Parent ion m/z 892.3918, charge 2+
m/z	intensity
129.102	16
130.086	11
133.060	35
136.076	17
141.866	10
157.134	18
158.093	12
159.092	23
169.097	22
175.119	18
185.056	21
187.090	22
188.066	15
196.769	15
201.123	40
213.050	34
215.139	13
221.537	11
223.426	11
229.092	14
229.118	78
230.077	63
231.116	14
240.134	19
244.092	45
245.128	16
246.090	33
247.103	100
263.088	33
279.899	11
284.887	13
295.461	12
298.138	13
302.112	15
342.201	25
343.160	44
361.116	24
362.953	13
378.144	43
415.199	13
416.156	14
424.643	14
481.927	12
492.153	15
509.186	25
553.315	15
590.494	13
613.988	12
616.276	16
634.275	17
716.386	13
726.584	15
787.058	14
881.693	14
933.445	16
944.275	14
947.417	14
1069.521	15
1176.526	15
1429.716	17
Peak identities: 133.060 [y1 +N]; 247.103 [y2 +N]; 378.144 [y3 +M]; 509.186 [y4 +M]; 933.445 [b8]; 1176.526 [b10 +DQ]; 229.092 [y2-H2O]; 230.077 [y2-NH3]; 361.116 [y3-NH3]; 492.153 [y4-NH3]; 169.097 [b2-H2O]; 240.134 [b3-H2O]; 616.276 [b6-H2O]; 343.160 [int. DQV]; 415.199 [int. DWI]; 416.156 [int. NDW]; 159.092 [W immonium]
Shortlist:
1. VSAFNDWIDQVMMNN (0.99)
PTMs: none
Chemical formula: C77H114N20O25S2
Calculated mass: 1782.7705 Da
Mass error: -0.8 ppm
Explained intensity: 38%
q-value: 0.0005
Precursor neutral mass: 1782.769 Da
Order taken from the database: V1-I8, D9-Q10

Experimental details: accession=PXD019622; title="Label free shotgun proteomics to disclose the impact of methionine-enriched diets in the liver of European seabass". Material from Dicentrarchus labrax was analysed. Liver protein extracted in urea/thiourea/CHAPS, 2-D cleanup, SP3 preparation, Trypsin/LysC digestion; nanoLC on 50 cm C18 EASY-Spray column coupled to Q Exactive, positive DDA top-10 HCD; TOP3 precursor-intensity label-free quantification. The protease used was trypsin. The instrument used was Q Exactive.